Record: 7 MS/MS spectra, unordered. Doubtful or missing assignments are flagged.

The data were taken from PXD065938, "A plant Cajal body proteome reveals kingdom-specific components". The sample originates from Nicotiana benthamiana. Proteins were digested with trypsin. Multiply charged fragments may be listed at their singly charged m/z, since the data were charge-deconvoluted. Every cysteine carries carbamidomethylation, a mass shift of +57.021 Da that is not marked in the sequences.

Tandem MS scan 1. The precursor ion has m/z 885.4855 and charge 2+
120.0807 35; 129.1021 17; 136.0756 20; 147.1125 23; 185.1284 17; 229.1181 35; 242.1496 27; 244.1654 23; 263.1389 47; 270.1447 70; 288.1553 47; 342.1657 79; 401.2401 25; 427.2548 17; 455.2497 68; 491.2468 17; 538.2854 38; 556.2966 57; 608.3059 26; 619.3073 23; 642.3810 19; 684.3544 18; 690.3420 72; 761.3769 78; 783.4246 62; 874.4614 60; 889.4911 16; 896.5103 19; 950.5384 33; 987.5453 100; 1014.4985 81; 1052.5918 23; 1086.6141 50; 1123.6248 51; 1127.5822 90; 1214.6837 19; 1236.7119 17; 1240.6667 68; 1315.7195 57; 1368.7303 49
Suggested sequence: LASDFLANYIFLAVGR
Est. probability: 90%
Monoisotopic mass: 1768.9512 Da
Precursor error: +3.0 ppm
Stretches of unproven order: L1-A2, S3-F5, N8-L12, A13-R16
Assignments:
120.0807,imm. F
136.0756,imm. Y
185.1284,b2
244.1654,a3
1052.5918,y9
1123.6248,y10
1236.7119,y11
1368.7303,b12

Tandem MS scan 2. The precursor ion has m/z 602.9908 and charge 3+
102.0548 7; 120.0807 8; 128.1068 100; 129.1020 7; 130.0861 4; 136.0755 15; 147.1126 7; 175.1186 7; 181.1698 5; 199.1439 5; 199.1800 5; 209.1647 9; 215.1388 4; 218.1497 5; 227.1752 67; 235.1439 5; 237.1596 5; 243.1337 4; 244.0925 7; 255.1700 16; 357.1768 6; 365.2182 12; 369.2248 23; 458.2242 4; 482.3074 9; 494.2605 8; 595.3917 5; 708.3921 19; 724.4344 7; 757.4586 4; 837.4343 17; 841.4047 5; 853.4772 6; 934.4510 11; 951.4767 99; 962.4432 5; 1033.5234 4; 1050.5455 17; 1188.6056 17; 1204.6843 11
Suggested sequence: QSIENTPALEELLPPR
Est. probability: 90%
Monoisotopic mass: 1805.9523 Da
Precursor error: -1.0 ppm
Stretches of unproven order: Q1-E4, N5-A8
Assignments:
102.0548,imm. E
175.1186,y1
369.2248,y3
458.2242,b4
482.3074,y4
595.3917,y5
724.4344,y6
841.4047,b8
853.4772,y7

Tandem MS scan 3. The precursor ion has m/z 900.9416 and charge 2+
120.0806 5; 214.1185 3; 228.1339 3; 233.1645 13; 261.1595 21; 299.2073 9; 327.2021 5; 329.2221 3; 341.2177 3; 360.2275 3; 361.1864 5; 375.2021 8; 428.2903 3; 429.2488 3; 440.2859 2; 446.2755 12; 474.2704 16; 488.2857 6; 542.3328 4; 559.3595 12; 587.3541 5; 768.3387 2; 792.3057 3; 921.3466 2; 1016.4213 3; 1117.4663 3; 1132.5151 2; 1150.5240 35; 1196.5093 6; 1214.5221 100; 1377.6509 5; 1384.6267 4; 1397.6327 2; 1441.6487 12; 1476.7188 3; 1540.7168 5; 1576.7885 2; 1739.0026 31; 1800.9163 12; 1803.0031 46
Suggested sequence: IFVGGIPTTM[Oxidation]TEDEFK
Est. probability: 99%
Monoisotopic mass: 1799.8652 Da
Precursor error: +1.9 ppm
Stretches of unproven order: I1-F2, T9-M10, T11-K16
Assignments:
120.0806,imm. F
214.1185,internal VGG
228.1339,internal GGI
233.1645,a2
261.1595,b2
327.2021,internal VGGI
360.2275,b3
361.1864,internal FVGG
446.2755,a5
474.2704,b5
559.3595,a6
587.3541,b6
768.3387,y6
1016.4213,y8
1117.4663,y9
1150.5240,y10-CH4SO
1196.5093,y10-H2O
1214.5221,y10
1377.6509,y13-CH4SO
1384.6267,y12
1441.6487,y13
1476.7188,y14-CH4SO
1540.7168,y14

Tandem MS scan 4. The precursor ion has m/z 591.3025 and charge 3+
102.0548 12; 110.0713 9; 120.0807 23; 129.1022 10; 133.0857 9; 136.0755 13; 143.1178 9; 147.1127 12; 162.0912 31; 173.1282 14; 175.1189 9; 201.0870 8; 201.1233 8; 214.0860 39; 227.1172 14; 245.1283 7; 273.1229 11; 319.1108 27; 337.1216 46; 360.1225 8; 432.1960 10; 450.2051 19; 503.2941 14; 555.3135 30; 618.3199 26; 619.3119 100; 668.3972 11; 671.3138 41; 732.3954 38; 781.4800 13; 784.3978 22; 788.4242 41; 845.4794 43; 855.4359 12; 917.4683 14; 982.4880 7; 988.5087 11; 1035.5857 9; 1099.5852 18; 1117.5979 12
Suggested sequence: HTVFGEIAEGLDTLNR
Est. probability: 90%
Monoisotopic mass: 1770.8901 Da
Precursor error: -2.5 ppm
Stretches of unproven order: H1-E6, G10-L11, T13-N15
Assignments:
102.0548,imm. E
110.0713,imm. H
120.0807,imm. F
175.1189,y1
503.2941,y4
618.3199,y5
671.3138,b6
784.3978,b7
788.4242,y7
855.4359,b8
917.4683,y8
988.5087,y9

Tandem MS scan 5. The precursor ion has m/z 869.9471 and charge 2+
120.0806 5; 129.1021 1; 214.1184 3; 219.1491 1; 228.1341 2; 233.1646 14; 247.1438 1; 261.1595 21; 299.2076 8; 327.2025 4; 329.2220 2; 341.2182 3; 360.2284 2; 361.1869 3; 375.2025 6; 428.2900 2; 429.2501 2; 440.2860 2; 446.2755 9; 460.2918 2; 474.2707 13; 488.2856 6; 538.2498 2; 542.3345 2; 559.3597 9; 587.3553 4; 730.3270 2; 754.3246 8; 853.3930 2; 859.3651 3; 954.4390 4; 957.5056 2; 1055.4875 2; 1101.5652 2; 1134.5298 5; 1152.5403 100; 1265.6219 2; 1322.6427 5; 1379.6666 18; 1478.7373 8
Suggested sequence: IFVGGIPTTVSEDEFK
Est. probability: 99%
Monoisotopic mass: 1737.8825 Da
Precursor error: -1.6 ppm
Stretches of unproven order: I1-F2, S11-E12, D13-K16
Assignments:
120.0806,imm. F
129.1021,y1-H2O
214.1184,internal VGG
219.1491,internal FV-CO
228.1341,internal GGI
233.1646,a2
247.1438,internal FV
261.1595,b2
327.2025,internal VGGI
360.2284,b3
361.1869,internal FVGG
446.2755,a5
474.2707,b5
538.2498,y4
559.3597,a6
587.3553,b6
754.3246,y6
853.3930,y7
954.4390,y8
1055.4875,y9
1134.5298,y10-H2O
1152.5403,y10
1265.6219,y11
1322.6427,y12
1379.6666,y13
1478.7373,y14

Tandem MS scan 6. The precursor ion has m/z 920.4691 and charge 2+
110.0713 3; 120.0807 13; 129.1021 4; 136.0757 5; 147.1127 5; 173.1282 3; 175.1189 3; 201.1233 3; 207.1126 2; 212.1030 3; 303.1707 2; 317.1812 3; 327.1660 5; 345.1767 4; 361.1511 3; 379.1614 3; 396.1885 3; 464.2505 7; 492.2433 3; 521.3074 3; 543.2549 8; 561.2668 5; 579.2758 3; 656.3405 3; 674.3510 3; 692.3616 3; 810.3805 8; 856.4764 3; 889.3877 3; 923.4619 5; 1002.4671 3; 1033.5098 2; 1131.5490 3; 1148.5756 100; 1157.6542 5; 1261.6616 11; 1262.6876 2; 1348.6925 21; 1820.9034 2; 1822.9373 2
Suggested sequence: FSSGLSLPQICENFIK
Est. probability: 99%
Monoisotopic mass: 1838.9237 Da
Precursor error: -0.0 ppm
Stretches of unproven order: F1-G4, P8-Q9, C11-E12, N13-I15
Assignments:
120.0807,imm. F
129.1021,y1-H2O
147.1127,y1
173.1282,internal LS-CO
201.1233,internal LS
207.1126,a2
345.1767,internal SSGL
361.1511,b4-H2O
379.1614,b4
464.2505,a5
492.2433,b5
521.3074,y4
561.2668,b6-H2O
579.2758,b6
674.3510,b7-H2O
692.3616,b7
810.3805,y6
923.4619,y7
1033.5098,y8-H2O
1131.5490,y9-NH3
1148.5756,y9
1261.6616,y10
1348.6925,y11

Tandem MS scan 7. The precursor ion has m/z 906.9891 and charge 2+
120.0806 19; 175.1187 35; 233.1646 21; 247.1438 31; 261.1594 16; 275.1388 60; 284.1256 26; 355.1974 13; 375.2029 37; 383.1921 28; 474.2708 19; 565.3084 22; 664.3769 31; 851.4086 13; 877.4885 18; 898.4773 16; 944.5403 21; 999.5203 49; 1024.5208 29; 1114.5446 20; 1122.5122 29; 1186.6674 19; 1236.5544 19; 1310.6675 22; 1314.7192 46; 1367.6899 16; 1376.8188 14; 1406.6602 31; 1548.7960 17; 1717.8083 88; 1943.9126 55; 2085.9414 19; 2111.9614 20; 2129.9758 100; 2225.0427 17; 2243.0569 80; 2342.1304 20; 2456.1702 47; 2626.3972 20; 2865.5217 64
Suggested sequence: GSGPSIQELSIVDVNIGK
Est. probability: 60%
Also possible: other (40%)
Assignments:
898.4773,parent-NH3²⁺
944.5403,y9
1186.6674,y11
1314.7192,y12